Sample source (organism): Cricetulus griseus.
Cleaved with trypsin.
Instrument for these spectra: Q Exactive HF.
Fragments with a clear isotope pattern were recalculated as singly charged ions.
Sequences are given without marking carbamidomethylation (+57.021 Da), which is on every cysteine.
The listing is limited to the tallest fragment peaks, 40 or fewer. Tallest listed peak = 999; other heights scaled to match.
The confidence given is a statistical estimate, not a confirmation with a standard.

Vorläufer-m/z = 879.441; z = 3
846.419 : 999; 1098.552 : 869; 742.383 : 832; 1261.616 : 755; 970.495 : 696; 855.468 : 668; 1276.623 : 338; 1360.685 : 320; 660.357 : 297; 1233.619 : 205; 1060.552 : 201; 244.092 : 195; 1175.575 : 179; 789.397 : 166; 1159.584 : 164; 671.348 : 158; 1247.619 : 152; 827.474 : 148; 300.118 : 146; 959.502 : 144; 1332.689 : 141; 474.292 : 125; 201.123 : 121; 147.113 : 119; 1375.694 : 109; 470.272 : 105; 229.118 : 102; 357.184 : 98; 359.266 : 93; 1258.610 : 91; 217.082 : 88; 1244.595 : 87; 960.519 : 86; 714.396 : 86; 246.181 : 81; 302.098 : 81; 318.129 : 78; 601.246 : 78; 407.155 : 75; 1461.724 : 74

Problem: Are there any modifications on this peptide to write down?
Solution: No, there is none to report.

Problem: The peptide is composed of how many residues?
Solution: Residues: 24.

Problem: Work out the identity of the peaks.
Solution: 846.419 = y8 | 1098.552 = b10 | 742.383 = b7 | 1261.616 = b11 | 970.495 = b9 | 855.468 = b8 | 1276.623 = y12 | 1360.685 = b12 | 660.357 = y6 | 1233.619 = a11 | 1060.552 = y10 | 244.092 = int. DQ | 1175.575 = y11 | 789.397 = y7 | 671.348 = b6 | 827.474 = a8 | 300.118 = int. TDT-H2O | 959.502 = y9 | 1332.689 = a12 | 474.292 = y4 | 201.123 = int. IS | 147.113 = y1 | 1375.694 = y13 | 470.272 = b4 | 229.118 = int. ID | 357.184 = b3 | 359.266 = y3 | 1258.610 = y12-H2O | 217.082 = int. TD | 1244.595 = b11-NH3 | 246.181 = y2 | 302.098 = int. GED | 318.129 = int. TDT | 407.155 = int. DQY | 1461.724 = b13

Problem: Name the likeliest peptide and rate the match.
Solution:
  RAEISNAIDQYVTDTIGEGEDLVK (0.99)

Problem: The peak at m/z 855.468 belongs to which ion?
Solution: At m/z 855.468: b8, corresponding to the first 8 residues (RAEISNAI), charge 1+.

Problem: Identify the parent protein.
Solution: Bifunctional purine biosynthesis protein ATIC (Atic, G3I1V4), residues 484 to 507.

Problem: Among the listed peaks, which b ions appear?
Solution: b3, b4, b6, b7, b8, b9, b10, b11, b12 and b13.